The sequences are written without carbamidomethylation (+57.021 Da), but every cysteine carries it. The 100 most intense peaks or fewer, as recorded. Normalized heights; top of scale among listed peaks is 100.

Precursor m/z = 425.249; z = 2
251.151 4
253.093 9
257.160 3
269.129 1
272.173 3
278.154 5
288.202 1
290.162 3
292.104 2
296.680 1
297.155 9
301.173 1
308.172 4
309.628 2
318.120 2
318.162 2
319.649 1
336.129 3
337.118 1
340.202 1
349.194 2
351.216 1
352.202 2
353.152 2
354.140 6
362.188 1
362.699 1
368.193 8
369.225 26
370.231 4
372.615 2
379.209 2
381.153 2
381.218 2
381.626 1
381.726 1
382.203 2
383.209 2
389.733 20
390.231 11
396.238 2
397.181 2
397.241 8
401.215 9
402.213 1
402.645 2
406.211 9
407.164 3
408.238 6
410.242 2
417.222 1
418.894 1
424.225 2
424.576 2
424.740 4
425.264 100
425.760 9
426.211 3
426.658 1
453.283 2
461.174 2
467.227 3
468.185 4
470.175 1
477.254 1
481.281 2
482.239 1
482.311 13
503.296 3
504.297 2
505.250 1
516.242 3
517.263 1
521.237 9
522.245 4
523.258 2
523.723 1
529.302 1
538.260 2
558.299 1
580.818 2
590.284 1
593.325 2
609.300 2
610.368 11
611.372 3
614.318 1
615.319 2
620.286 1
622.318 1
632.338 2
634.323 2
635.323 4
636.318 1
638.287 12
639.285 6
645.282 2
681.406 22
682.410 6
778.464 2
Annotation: 272.173 y2, 369.225 y3, 482.311 y4, 610.368 y5, 681.406 y6, 778.464 y7, 389.733 y7 2+, 368.193 b4, 481.281 b5, 351.216 y3-H2O, 352.202 y3-NH3, 381.218 y7-NH3 2+, 453.283 a5, 297.155 int PAQ, 410.242 int PAQI, 370.231 y3 isotope, 390.231 y7 2+ isotope, 611.372 y5 isotope, 682.410 y6 isotope
Proposed peptide: APAQIPPR - very strong
Theoretical neutral mass: 848.4868 Da | Share of listed intensity explained: 32% | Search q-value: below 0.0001 | Protein's organism: Myxococcus xanthus | Neutral mass: 848.483 Da | Order not fixed by the main ion series: P7-R8

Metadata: Sample organism: Myxococcus xanthus DK 1622. Experimental condition: strain: DK1622 background; material: cells. Enzymatic digestion was performed using trypsin. The instrument was Orbitrap Exploris 480, and the fragmentation method was HCD.